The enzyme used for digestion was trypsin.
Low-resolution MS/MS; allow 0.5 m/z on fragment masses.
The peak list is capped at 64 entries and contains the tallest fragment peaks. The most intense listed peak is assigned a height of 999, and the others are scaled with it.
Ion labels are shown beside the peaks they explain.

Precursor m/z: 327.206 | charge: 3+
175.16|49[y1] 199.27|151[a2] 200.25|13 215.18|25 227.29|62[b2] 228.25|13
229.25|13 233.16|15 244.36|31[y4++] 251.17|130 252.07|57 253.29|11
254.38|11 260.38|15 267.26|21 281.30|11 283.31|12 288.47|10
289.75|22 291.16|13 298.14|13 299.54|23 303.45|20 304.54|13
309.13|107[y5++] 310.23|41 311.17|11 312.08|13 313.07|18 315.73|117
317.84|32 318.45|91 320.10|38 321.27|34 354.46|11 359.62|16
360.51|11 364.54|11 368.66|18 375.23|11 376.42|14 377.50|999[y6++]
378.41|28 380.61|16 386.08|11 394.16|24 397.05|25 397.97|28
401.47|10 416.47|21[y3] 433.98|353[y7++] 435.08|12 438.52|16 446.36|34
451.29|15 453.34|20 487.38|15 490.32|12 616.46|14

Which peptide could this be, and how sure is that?
LLHEAIKR
Confidence in the match: 0.95